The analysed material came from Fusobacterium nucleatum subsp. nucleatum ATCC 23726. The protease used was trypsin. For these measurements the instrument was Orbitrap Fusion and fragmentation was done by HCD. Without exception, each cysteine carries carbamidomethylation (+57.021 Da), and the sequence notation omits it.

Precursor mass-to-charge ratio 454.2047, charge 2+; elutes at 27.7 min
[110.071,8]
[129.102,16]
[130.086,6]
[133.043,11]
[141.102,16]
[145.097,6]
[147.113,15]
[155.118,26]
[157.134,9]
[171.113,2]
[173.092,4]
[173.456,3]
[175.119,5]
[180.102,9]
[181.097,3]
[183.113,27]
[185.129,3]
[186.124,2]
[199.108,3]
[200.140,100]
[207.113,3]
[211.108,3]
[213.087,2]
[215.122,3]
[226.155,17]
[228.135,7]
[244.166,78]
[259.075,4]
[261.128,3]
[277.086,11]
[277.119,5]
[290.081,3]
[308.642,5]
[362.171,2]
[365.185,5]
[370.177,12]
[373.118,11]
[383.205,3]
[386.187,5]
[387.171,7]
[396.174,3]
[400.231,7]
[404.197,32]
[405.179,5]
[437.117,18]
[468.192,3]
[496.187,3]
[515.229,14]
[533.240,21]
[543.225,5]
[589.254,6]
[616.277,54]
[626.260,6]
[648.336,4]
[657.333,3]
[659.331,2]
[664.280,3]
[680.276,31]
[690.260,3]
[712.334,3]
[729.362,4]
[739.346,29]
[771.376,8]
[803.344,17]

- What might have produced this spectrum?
  * NIM(+15.99)ECPK, 0.99

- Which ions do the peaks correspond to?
  200.140  a2
244.166  y2
616.277  y5-CH4SO
404.197  y3
680.276  y5
533.240  y4
437.117  int. M(+15.99)EC
226.155  y2-H2O
129.102  y1-H2O
147.113  y1
515.229  y4-H2O
277.086  int. M(+15.99)E
133.043  imm(C(cam))
228.135  b2
387.171  y3-NH3
130.086  y1-NH3
386.187  y3-H2O
729.362  y6-CH4SO
259.075  int. M(+15.99)E-H2O
290.081  int. EC
261.128  int. IM(+15.99)
211.108  b2-NH3

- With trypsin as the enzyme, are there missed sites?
  Zero missed sites.

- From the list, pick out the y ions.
  y1, y2, y3, y4 and y5.

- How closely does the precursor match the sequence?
  A theoretical m/z of 454.2042 puts the error at +1.0 ppm.

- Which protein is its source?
  Large ribosomal subunit protein uL5 (rplE, Q8RIG8), residues 28 to 34.